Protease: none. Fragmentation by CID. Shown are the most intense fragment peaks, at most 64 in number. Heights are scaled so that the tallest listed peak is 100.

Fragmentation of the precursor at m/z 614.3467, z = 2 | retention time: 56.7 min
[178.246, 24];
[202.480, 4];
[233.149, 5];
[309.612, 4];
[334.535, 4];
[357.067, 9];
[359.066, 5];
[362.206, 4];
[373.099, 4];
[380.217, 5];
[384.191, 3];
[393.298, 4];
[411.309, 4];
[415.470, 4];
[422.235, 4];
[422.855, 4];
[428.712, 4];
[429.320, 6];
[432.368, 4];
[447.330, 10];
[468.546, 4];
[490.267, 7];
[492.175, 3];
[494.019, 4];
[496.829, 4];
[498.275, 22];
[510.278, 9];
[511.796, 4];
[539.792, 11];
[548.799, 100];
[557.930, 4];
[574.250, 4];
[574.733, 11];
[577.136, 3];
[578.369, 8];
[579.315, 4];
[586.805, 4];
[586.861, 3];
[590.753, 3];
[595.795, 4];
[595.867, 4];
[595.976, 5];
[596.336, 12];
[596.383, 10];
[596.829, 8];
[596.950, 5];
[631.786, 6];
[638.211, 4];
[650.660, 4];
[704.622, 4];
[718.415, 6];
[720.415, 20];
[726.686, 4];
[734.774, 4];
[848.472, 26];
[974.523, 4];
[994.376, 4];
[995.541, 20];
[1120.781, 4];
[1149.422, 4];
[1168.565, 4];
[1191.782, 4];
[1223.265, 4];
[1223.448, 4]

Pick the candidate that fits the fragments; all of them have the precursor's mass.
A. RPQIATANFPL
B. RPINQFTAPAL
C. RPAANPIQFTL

C fits best. The counts of b and y ions that match are 3 for A, 2 for B and 10 for C.

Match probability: 99%
Peak annotations:
* 233.149 = y2
* 362.206 = y3-H2O
* 380.217 = y3
* 490.267 = y4-H2O
* 498.275 = b9^2+
* 510.278 = b5
* 539.792 = b10-H2O^2+
* 548.799 = b10^2+
* 718.415 = y6
* 720.415 = b7
* 848.472 = b8
* 974.523 = y9
* 995.541 = b9